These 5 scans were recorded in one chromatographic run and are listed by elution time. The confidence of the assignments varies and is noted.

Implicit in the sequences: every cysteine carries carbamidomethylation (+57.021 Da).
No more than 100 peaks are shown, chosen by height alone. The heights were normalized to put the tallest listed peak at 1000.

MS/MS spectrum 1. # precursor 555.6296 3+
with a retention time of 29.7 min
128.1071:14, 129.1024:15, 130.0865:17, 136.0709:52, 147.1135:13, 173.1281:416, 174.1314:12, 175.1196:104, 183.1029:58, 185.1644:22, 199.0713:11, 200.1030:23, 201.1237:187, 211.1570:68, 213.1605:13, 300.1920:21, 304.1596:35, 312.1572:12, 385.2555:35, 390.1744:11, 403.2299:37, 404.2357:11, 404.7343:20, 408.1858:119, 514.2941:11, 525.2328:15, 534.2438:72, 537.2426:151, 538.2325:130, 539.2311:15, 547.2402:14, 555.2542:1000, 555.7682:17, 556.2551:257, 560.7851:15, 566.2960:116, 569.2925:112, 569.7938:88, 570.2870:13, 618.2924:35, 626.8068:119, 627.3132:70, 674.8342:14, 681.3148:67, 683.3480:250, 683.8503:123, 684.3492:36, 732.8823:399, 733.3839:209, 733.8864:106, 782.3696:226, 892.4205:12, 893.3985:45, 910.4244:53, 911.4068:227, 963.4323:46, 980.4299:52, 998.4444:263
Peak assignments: 173.1281 a2 | 174.1314 a2 M+1 | 175.1196 y1 | 185.1644 int. IV-CO | 201.1237 b2 | 213.1605 int. IV | 300.1920 b3 | 385.2555 y3 | 514.2941 y4 | 569.2925 y9 2+ | 569.7938 y9 2+ M+1 | 618.2924 y10-NH3 2+ | 626.8068 y10 2+ | 627.3132 y10 2+ M+1 | 674.8342 y11-NH3 2+ | 683.3480 y11 2+ | 683.8503 y11 2+ M+1 | 684.3492 y11 2+ M+2 | 732.8823 y12 2+ | 733.3839 y12 2+ M+1 | 733.8864 y12 2+ M+2
ID: SIVLDNSEHREPLR
Confidence: almost certain
Mods: none | Intensity explained: 42% | Protein: GDP-perosamine synthase (BruAb1_0544, Q57EK4) | Stretches of unproven order: S1-I2, N6-R10, P12-L13

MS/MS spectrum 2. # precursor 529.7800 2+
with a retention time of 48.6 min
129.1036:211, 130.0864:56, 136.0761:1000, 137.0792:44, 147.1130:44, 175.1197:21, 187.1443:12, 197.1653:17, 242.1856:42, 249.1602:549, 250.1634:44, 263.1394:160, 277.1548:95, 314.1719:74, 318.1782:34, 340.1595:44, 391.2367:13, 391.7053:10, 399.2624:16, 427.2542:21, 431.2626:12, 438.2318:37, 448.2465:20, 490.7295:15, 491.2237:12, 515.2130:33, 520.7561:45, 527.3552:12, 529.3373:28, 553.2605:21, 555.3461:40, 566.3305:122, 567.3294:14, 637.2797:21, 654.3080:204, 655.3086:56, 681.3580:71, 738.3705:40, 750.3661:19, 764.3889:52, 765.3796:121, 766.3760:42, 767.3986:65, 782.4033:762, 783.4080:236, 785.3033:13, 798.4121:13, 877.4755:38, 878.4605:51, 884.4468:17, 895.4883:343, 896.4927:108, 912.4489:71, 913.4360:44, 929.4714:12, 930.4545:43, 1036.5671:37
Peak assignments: 129.1036 y1-H2O | 130.0864 y1-NH3 | 136.0761 imm(Y) | 137.0792 imm(Y) M+1 | 147.1130 y1 | 249.1602 a2 | 250.1634 a2 M+1 | 277.1548 b2 | 318.1782 y3 | 391.7053 y7 2+ | 431.2626 y4 | 448.2465 y8 2+ | 515.2130 b4 | 681.3580 y6 | 764.3889 y7-H2O | 765.3796 y7-NH3 | 766.3760 y7-NH3 M+1 | 782.4033 y7 | 783.4080 y7 M+1 | 877.4755 y8-H2O | 878.4605 y8-NH3 | 884.4468 a8 | 895.4883 y8 | 896.4927 y8 M+1 | 912.4489 b8
ID: YLTDLIGNK, carrying a sodium ion in place of a proton (+21.982 Da) at an undetermined site
Confidence: highly likely
Protein: Enolase (eno, Q57D07)

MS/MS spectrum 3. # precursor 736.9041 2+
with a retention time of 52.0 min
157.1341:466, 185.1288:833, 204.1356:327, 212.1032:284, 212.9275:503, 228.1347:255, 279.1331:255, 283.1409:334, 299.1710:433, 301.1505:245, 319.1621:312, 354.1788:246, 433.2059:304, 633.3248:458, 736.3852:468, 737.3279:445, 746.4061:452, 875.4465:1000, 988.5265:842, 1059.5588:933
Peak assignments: 157.1341 a2 | 185.1288 b2 | 204.1356 y2 | 228.1347 int. LN | 301.1505 y3-H2O | 319.1621 y3 | 433.2059 y4 | 633.3248 y6 | 746.4061 y7 | 875.4465 y8 | 988.5265 y9 | 1059.5588 y10
ID: IAGTAALELSLNN[Deamidated]GK
Confidence: almost certain
Mods: deamidation on N13 | Intensity explained: 68% | Protein: Thiolase (pcaF, Q2YKP8) | Stretches of unproven order: I1-A2, G3-A5, S10-L11, G14-K15

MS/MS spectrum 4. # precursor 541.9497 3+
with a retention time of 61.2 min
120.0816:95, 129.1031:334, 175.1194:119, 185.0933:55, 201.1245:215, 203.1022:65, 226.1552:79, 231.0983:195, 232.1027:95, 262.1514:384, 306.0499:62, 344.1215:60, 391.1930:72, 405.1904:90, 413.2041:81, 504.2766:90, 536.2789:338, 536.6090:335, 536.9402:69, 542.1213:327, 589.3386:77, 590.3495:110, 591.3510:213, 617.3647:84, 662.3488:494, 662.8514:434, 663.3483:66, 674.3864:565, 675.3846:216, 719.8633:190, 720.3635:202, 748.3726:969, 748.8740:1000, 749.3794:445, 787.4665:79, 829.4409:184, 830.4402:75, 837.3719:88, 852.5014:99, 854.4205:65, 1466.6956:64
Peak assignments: 175.1194 y1 | 262.1514 y2 | 391.1930 y3 | 504.2766 y4 | 536.2789 parent-NH3 3+ | 536.6090 parent-NH3 3+ M+1 | 536.9402 parent-NH3 3+ M+2 | 617.3647 y5 | 662.3488 y12 2+ | 662.8514 y12 2+ M+1 | 663.3483 y12 2+ M+2 | 674.3864 y6 | 675.3846 y6 M+1 | 719.8633 y13 2+ | 720.3635 y13 2+ M+1 | 748.3726 y14 2+ | 748.8740 y14 2+ M+1 | 749.3794 y14 2+ M+2 | 787.4665 y7 | 837.3719 b8
ID: KGDTGENLIGLLESR and a sodium ion in place of a proton (+21.982 Da), position not fixed by the fragments
Confidence: highly likely
Protein: Small ribosomal subunit protein uS4 (rpsD, Q57DS5)

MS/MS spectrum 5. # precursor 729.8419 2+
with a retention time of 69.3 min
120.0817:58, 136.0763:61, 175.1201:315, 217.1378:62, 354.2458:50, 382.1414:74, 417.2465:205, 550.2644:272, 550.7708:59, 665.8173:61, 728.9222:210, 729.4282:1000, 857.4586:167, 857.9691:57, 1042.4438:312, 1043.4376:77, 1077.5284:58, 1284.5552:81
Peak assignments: no ion series assigned
ID: unassigned

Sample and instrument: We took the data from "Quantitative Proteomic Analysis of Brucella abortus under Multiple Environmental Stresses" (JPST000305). Sampled organism(s): Brucella abortus. Experimental condition: strain: 104-M; material: cells. Protease: trypsin. Data acquired on Q Exactive.